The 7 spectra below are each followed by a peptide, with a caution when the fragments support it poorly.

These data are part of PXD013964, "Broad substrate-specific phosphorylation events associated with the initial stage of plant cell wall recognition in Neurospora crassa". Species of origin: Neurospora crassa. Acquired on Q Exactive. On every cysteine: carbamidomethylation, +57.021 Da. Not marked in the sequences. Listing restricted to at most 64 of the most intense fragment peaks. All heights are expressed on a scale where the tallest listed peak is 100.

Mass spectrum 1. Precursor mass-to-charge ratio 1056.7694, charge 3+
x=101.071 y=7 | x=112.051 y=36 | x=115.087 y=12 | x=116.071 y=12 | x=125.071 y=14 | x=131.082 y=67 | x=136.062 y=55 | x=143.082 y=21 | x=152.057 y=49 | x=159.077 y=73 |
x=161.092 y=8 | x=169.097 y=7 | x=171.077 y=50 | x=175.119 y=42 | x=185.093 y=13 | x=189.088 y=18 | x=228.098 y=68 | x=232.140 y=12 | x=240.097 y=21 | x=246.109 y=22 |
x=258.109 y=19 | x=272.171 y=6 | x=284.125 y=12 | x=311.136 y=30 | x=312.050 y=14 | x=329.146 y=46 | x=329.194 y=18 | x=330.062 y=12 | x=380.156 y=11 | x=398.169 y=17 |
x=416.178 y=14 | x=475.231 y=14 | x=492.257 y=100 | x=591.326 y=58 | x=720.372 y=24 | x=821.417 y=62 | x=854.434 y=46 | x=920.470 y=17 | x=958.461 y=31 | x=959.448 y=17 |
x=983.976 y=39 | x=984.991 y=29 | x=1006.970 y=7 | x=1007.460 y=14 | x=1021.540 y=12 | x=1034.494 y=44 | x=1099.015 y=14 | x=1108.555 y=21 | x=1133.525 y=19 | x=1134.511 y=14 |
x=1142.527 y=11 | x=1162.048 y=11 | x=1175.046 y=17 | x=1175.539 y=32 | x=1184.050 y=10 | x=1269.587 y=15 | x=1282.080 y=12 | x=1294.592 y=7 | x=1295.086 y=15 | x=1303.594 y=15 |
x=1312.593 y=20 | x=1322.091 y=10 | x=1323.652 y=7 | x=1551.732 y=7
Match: unidentified

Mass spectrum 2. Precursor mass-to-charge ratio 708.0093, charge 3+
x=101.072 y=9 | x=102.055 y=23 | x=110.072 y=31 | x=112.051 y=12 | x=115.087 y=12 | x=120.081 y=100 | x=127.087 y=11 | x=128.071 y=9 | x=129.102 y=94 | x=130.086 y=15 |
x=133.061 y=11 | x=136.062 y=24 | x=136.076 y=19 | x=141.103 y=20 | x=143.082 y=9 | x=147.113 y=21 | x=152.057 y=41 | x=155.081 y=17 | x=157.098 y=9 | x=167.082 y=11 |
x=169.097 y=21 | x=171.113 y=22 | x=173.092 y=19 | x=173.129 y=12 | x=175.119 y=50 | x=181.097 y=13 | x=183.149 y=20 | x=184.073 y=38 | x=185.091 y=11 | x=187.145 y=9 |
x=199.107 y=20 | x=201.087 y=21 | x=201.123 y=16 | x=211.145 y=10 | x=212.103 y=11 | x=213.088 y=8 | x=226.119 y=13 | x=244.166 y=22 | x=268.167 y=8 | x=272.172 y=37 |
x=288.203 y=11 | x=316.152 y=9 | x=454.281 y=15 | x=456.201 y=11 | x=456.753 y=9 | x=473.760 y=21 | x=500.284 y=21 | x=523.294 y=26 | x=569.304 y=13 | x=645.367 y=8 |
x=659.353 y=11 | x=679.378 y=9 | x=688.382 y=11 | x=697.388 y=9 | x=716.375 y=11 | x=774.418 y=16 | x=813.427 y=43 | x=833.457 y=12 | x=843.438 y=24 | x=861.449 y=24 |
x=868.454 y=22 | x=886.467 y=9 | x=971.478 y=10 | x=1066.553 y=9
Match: LREVFESPPTPTTDLS[Phospho]PR (confidence 0.90); alternatively LREVFESPPT[Phospho]PTTDLSPR (confidence 0.05)
Positional isomers that this scan does not fully resolve.
Fragment assignments for the leading candidate:
x=101.072 y=9 ? | x=102.055 y=23 E immonium | x=110.072 y=31 ? | x=112.051 y=12 ? | x=115.087 y=12 ? | x=120.081 y=100 F immonium | x=127.087 y=11 b2-NH3^2 | x=128.071 y=9 ? | x=129.102 y=94 ? | x=130.086 y=15 ? |
x=133.061 y=11 ? | x=136.062 y=24 ? | x=136.076 y=19 ? | x=141.103 y=20 ? | x=143.082 y=9 ? | x=147.113 y=21 ? | x=152.057 y=41 ? | x=155.081 y=17 ? | x=157.098 y=9 ? | x=167.082 y=11 ? |
x=169.097 y=21 ? | x=171.113 y=22 ? | x=173.092 y=19 ? | x=173.129 y=12 ? | x=175.119 y=50 y1 | x=181.097 y=13 ? | x=183.149 y=20 ? | x=184.073 y=38 ? | x=185.091 y=11 ? | x=187.145 y=9 ? |
x=199.107 y=20 ? | x=201.087 y=21 ? | x=201.123 y=16 ? | x=211.145 y=10 ? | x=212.103 y=11 ? | x=213.088 y=8 ? | x=226.119 y=13 ? | x=244.166 y=22 ? | x=268.167 y=8 ? | x=272.172 y=37 y2 |
x=288.203 y=11 ? | x=316.152 y=9 ? | x=454.281 y=15 y4-H3PO4 | x=456.201 y=11 ? | x=456.753 y=9 ? | x=473.760 y=21 ? | x=500.284 y=21 ? | x=523.294 y=26 ? | x=569.304 y=13 y5-H3PO4 | x=645.367 y=8 b5 |
x=659.353 y=11 ? | x=679.378 y=9 ? | x=688.382 y=11 ? | x=697.388 y=9 ? | x=716.375 y=11 ? | x=774.418 y=16 b6 | x=813.427 y=43 ? | x=833.457 y=12 a7 | x=843.438 y=24 b7-H2O | x=861.449 y=24 b7 |
x=868.454 y=22 y8-H3PO4 | x=886.467 y=9 ? | x=971.478 y=10 ? | x=1066.553 y=9 y10-H3PO4

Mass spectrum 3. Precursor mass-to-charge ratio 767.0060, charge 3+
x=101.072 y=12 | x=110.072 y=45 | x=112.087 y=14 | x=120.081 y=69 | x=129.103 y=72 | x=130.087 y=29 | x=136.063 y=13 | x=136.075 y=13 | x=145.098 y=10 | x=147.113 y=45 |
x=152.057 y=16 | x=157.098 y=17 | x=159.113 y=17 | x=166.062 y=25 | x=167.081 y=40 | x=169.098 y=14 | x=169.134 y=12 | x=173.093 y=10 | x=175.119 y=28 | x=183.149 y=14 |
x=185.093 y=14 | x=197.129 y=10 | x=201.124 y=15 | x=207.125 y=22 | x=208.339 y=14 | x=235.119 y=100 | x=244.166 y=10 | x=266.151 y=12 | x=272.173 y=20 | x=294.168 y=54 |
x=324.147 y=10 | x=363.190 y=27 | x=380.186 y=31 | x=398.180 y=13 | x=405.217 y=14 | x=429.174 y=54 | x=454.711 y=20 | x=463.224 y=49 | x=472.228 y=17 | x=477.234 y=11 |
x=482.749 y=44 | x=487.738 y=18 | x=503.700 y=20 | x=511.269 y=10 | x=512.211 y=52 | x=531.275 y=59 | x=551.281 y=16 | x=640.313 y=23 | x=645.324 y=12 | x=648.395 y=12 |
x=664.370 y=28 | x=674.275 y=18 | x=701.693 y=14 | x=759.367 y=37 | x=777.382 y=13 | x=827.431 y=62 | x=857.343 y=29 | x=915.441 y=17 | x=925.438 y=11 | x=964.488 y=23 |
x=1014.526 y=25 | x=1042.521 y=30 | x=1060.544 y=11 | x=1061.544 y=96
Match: RHS[Phospho]NVS[Phospho]NPSVPHYLEQFK (confidence 0.85); alternatively RHS[Phospho]NVSNPS[Phospho]VPHYLEQFK (confidence 0.10)
Positional isomers that this scan does not fully resolve.
Fragment assignments for the leading candidate:
x=101.072 y=12 Q immonium | x=110.072 y=45 H immonium | x=112.087 y=14 R-NH3 immonium | x=120.081 y=69 F immonium | x=129.103 y=72 y1-H2O | x=130.087 y=29 y1-NH3 | x=136.063 y=13 ? | x=136.075 y=13 Y immonium | x=145.098 y=10 ? | x=147.113 y=45 y1 |
x=152.057 y=16 ? | x=157.098 y=17 int PS-CO | x=159.113 y=17 ? | x=166.062 y=25 ? | x=167.081 y=40 int PS-H2O | x=169.098 y=14 ? | x=169.134 y=12 int VP-CO | x=173.093 y=10 ? | x=175.119 y=28 ? | x=183.149 y=14 ? |
x=185.093 y=14 int PS | x=197.129 y=10 int VP | x=201.124 y=15 ? | x=207.125 y=22 int PH-CO | x=208.339 y=14 ? | x=235.119 y=100 int PH | x=244.166 y=10 ? | x=266.151 y=12 ? | x=272.173 y=20 ? | x=294.168 y=54 b2 |
x=324.147 y=10 ? | x=363.190 y=27 b3-H3PO4 | x=380.186 y=31 ? | x=398.180 y=13 int PHY | x=405.217 y=14 y3-NH3 | x=429.174 y=54 b7-H3PO4^2 | x=454.711 y=20 ? | x=463.224 y=49 ? | x=472.228 y=17 ? | x=477.234 y=11 b4-H3PO4 |
x=482.749 y=44 y7^2 | x=487.738 y=18 ? | x=503.700 y=20 ? | x=511.269 y=10 int PHYL | x=512.211 y=52 ? | x=531.275 y=59 y8^2 | x=551.281 y=16 y4 | x=640.313 y=23 int PHYLE | x=645.324 y=12 ? | x=648.395 y=12 ? |
x=664.370 y=28 y5 | x=674.275 y=18 b5 | x=701.693 y=14 ? | x=759.367 y=37 ? | x=777.382 y=13 ? | x=827.431 y=62 y6 | x=857.343 y=29 b7-H3PO4 | x=915.441 y=17 ? | x=925.438 y=11 ? | x=964.488 y=23 y7 |
x=1014.526 y=25 ? | x=1042.521 y=30 ? | x=1060.544 y=11 ? | x=1061.544 y=96 y8

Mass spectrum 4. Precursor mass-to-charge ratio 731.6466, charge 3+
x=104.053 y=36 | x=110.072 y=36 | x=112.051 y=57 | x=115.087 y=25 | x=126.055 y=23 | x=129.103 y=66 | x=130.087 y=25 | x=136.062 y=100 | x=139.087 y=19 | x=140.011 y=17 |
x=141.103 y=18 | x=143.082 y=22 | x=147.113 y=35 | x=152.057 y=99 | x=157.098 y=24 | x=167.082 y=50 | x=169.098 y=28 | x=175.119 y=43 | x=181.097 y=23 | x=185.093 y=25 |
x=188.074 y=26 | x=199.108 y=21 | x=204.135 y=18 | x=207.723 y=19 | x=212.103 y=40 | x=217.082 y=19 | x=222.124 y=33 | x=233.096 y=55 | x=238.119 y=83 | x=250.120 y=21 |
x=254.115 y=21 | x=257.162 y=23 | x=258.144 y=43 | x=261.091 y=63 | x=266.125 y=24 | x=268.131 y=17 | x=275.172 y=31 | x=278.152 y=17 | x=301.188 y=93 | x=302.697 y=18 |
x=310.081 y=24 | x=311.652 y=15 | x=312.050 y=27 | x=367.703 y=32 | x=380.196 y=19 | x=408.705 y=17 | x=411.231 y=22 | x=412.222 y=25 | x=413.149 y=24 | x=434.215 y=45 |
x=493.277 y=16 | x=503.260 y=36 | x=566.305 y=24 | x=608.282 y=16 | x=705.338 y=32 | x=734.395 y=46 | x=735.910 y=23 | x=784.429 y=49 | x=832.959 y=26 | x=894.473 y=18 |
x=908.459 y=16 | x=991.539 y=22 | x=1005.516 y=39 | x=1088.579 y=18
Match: AAS[Phospho]PALSDVDT[Phospho]PSSPAHQPGK (confidence 0.55); alternatively AAS[Phospho]PALS[Phospho]DVDTPSSPAHQPGK (confidence 0.40)
Positional isomers that this scan does not fully resolve.
Fragment assignments for the leading candidate:
x=104.053 y=36 ? | x=110.072 y=36 H immonium | x=112.051 y=57 ? | x=115.087 y=25 a2 | x=126.055 y=23 ? | x=129.103 y=66 y1-H2O | x=130.087 y=25 y1-NH3 | x=136.062 y=100 ? | x=139.087 y=19 ? | x=140.011 y=17 ? |
x=141.103 y=18 ? | x=143.082 y=22 b2 | x=147.113 y=35 y1 | x=152.057 y=99 ? | x=157.098 y=24 ? | x=167.082 y=50 ? | x=169.098 y=28 ? | x=175.119 y=43 ? | x=181.097 y=23 ? | x=185.093 y=25 ? |
x=188.074 y=26 ? | x=199.108 y=21 ? | x=204.135 y=18 y2 | x=207.723 y=19 ? | x=212.103 y=40 b3-H3PO4 | x=217.082 y=19 ? | x=222.124 y=33 ? | x=233.096 y=55 ? | x=238.119 y=83 ? | x=250.120 y=21 ? |
x=254.115 y=21 ? | x=257.162 y=23 ? | x=258.144 y=43 ? | x=261.091 y=63 ? | x=266.125 y=24 ? | x=268.131 y=17 ? | x=275.172 y=31 ? | x=278.152 y=17 ? | x=301.188 y=93 y3 | x=302.697 y=18 ? |
x=310.081 y=24 b3 | x=311.652 y=15 ? | x=312.050 y=27 ? | x=367.703 y=32 y7^2 | x=380.196 y=19 b5-H3PO4 | x=408.705 y=17 ? | x=411.231 y=22 y4-H2O | x=412.222 y=25 y4-NH3 | x=413.149 y=24 ? | x=434.215 y=45 int PAHQ |
x=493.277 y=16 b6-H3PO4 | x=503.260 y=36 y10^2 | x=566.305 y=24 y5 | x=608.282 y=16 ? | x=705.338 y=32 ? | x=734.395 y=46 y7 | x=735.910 y=23 ? | x=784.429 y=49 ? | x=832.959 y=26 ? | x=894.473 y=18 ? |
x=908.459 y=16 y9 | x=991.539 y=22 ? | x=1005.516 y=39 y10 | x=1088.579 y=18 ?

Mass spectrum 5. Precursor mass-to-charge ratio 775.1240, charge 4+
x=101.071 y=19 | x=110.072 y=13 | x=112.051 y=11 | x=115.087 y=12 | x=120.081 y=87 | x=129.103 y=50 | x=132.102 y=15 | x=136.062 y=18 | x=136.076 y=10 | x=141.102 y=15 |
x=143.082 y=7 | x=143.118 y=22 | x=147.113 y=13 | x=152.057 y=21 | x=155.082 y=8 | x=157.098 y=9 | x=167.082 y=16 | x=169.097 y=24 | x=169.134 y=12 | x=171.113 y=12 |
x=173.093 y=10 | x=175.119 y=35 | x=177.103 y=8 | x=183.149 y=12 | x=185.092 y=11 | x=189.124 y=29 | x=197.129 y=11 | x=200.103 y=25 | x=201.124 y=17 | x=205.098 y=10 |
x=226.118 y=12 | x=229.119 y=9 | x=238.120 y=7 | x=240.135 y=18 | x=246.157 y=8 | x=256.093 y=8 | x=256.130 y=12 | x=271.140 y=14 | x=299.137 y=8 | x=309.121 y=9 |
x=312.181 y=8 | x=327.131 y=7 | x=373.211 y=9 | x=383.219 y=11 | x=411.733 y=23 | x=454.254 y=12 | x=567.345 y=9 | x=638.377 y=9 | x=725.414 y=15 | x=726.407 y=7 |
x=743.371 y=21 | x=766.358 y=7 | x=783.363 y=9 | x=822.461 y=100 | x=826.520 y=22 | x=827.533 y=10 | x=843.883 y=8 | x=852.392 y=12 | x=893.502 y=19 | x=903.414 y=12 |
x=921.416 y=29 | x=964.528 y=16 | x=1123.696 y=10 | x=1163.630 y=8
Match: unknown

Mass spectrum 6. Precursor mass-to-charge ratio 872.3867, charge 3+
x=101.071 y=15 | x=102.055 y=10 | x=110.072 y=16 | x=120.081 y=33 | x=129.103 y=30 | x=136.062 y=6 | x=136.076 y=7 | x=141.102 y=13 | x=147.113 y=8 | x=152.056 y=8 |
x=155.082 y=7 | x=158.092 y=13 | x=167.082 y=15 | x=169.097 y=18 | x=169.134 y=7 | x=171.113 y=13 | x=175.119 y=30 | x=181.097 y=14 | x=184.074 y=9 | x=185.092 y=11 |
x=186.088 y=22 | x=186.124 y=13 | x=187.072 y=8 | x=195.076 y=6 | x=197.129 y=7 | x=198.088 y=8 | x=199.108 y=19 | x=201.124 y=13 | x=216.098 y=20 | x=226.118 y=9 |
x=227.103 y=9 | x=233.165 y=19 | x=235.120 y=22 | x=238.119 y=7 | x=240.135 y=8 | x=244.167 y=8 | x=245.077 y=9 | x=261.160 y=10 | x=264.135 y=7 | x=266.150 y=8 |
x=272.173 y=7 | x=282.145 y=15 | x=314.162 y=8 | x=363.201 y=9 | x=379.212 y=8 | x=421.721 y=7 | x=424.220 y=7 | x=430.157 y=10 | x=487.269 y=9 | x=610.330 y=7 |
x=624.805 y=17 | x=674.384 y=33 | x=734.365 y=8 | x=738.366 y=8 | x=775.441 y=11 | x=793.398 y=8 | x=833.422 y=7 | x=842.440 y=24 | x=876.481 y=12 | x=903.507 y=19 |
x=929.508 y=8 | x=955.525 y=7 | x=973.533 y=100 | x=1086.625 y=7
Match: not identified

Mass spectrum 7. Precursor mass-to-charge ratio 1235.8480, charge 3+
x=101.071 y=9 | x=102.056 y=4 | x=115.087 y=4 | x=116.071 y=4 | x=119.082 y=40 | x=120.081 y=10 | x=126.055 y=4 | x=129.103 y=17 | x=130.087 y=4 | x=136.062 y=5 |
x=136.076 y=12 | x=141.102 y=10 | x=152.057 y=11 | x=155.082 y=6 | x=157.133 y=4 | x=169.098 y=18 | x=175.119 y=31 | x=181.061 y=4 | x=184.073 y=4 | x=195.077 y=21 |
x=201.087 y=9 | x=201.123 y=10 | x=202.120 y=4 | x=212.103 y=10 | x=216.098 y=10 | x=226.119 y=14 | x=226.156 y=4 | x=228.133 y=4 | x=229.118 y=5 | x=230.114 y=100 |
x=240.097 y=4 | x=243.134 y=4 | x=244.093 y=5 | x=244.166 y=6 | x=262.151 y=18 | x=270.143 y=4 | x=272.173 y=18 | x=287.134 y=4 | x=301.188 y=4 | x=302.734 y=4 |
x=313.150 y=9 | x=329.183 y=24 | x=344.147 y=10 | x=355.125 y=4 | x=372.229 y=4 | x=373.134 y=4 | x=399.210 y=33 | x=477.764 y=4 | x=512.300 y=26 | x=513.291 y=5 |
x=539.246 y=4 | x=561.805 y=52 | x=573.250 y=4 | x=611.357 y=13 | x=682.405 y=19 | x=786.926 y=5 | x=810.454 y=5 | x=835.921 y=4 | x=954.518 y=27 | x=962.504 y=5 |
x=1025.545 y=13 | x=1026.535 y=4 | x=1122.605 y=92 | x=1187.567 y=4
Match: none found